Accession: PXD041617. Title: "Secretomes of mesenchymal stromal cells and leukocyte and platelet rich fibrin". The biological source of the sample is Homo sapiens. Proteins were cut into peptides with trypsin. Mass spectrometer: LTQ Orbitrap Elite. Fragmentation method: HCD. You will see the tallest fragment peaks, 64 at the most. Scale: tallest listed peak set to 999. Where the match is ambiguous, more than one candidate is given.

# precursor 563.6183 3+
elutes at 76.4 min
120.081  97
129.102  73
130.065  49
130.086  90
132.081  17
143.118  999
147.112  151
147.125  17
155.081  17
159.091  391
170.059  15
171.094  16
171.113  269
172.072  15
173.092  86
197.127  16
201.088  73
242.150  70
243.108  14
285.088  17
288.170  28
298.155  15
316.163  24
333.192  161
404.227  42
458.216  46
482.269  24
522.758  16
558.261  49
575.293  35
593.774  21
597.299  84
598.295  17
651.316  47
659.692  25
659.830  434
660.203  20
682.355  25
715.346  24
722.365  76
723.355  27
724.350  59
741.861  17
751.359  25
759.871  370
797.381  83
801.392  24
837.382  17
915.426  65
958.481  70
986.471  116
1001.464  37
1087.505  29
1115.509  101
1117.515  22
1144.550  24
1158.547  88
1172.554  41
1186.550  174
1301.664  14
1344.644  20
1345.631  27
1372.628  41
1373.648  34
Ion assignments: 143.118 -> a2; 659.830 -> y11²⁺; 159.091 -> immonium W; 759.871 -> y13²⁺; 171.113 -> b2; 333.192 -> y2; 147.112 -> y1; 120.081 -> immonium F; 130.086 -> y1-NH3; 173.092 -> int AE-CO; 597.299 -> int PRVED; 722.365 -> y6; 201.088 -> int AE; 129.102 -> y1-H2O; 242.150 -> b3; 724.350 -> y12²⁺; 558.261 -> y5-NH3; 651.316 -> y11-NH3²⁺; 404.227 -> y3; 575.293 -> y5; 751.359 -> y13-NH3²⁺; 316.163 -> y2-NH3; 482.269 -> int EPRV; 715.346 -> y12-H2O²⁺; 837.382 -> y7; 172.072 -> int GN; 243.108 -> int GNA
Putative peptide: GLAEPRVEDFGNAWK (confidence 0.99)
Formula: C76H113N21O23
Theoretical neutral mass: 1687.8318 Da
Share of listed intensity explained: 73%
Bond coverage: 9 of 14
From protein: von Willebrand factor (VWF, P04275)
Residues: 540-554
Organism: Homo sapiens
Specificity: one end was not made by the enzyme